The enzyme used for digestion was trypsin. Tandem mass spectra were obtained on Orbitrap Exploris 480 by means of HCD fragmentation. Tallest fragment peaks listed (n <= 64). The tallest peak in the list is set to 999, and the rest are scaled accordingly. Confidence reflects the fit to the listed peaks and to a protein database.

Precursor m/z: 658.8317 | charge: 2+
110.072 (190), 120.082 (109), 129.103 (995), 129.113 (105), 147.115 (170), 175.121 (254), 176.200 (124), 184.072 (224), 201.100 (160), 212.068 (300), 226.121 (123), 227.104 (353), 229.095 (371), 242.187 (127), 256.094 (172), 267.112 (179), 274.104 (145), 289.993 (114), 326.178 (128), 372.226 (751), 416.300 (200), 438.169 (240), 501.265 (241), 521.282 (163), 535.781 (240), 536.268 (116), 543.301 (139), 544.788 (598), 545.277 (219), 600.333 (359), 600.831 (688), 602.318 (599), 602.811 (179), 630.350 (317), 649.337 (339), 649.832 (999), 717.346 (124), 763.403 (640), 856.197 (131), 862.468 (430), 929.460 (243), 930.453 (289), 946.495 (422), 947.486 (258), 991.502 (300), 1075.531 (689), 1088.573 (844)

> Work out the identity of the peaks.
147.115: y1, 372.226: y3, 501.265: y4, 600.333: y5, 763.403: y6, 862.468: y7, 991.502: y8, 1088.573: y9, 544.788: y9^2, 229.095: b2, 129.103: y1-H2O, 535.781: y9-H2O^2, 536.268: y9-NH3^2, 212.068: b2-NH3, 438.169: b4-NH3, 201.100: a2, 649.832: parent-H2O^2, 226.121: int. PQ, 227.104: int. PE, 717.346: int. PEVYVE

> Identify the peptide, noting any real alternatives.
NNPEVYVEPQK
Assignment confidence: secure

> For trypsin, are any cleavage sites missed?
It has none.

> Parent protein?
Penicillin-binding protein activator LpoB (C3Y92_18440, A0A4P6HUF1, Solidesulfovibrio carbinolicus), residues 41 to 51.

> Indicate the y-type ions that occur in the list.
y1, y3, y4, y5, y6, y7, y8 and y9.